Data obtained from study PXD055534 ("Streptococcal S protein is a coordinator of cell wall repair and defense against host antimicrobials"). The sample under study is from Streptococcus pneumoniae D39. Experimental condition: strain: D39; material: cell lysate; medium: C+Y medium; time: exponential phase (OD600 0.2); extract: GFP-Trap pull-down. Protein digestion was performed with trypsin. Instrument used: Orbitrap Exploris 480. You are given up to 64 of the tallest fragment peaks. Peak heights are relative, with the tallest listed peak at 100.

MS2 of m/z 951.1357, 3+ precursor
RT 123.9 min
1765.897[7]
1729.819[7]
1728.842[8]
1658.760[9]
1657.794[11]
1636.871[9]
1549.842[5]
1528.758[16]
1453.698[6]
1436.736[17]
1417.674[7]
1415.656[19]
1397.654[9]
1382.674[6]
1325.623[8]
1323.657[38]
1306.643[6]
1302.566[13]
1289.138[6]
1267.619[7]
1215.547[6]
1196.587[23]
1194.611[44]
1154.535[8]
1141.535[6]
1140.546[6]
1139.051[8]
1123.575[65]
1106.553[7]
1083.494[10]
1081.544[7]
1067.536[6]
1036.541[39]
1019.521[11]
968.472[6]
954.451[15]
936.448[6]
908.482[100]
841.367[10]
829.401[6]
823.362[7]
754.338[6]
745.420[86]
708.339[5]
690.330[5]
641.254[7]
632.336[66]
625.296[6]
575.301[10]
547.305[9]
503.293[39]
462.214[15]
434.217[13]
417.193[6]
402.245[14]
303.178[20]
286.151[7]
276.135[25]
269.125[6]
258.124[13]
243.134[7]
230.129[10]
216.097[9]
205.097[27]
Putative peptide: GFAWLDTGTHESLLEASQYIETVQR (very strong, 99%)
Elemental formula: C127H191N33O42
Monoisotopic mass: 2850.3824 Da
Error: +1.0 ppm
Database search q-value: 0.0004
Protein: Glucose-1-phosphate thymidylyltransferase (cps2L, Q9ZIH6)
Species: Streptococcus pneumoniae
Neutral mass: 2850.385 Da
Annotation: y7 at 908.482, y6 at 745.420, y5 at 632.336, y9 at 1123.575, y10 at 1194.611, y4 at 503.293, y8 at 1036.541, y11 at 1323.657, b2 at 205.097, b3 at 276.135, y2 at 303.178, b13 at 1415.656, y12 at 1436.736, b14 at 1528.758, b4 at 462.214, y3 at 402.245, b3-H2O at 258.124, a4 at 434.217, b12 at 1302.566, y8-NH3 at 1019.521, b15 at 1657.794, b5 at 575.301, internal-SQ at 216.097, a5 at 547.305, y14 at 1636.871, b13-H2O at 1397.654, b16 at 1728.842, y20^2 at 1139.051, y19^2 at 1081.544, y2-NH3 at 286.151, internal-LE at 243.134, y15 at 1765.897, y9-NH3 at 1106.553, y11-NH3 at 1306.643, b11 at 1215.547, b15^2 at 829.401, b6 at 690.330, y13 at 1549.842, b13^2 at 708.339